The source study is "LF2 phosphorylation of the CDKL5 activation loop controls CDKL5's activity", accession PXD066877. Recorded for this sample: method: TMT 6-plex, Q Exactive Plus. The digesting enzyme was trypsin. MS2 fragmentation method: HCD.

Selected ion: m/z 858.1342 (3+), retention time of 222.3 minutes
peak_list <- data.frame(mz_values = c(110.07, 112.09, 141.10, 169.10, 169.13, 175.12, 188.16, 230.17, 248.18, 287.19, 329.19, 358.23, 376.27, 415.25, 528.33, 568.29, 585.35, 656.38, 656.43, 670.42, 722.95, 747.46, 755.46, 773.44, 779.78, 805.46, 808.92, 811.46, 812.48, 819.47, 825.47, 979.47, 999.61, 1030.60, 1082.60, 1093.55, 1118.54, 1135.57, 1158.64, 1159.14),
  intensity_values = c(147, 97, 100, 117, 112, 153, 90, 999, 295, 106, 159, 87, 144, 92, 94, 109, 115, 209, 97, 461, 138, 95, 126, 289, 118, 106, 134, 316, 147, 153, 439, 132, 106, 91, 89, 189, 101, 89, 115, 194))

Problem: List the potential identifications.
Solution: (+229.16)-GAGLGAVGLGK(+229.16)PGS(+79.97)ANGGAGRPGR
Probability: 0.99

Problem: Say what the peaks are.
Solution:
112.09 immonium R-NH3
175.12 y1
230.17 whole tag
287.19 b1
329.19 y3
358.23 b2
415.25 b3
528.33 b4
568.29 y13-H3PO4^2+
585.35 b5
670.42 b11^2+
747.46 b13^2+
755.46 b7
812.48 b8
825.47 precursor-H3PO4^3+
1135.57 y13-H3PO4

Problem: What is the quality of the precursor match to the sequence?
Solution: Taking 858.1340 as the calculated m/z, the error equals +0.3 ppm.

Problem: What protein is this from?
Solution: Uncharacterized protein (CHLRE_04g217914v5, A0A2K3DTF4), residues 1122 to 1145.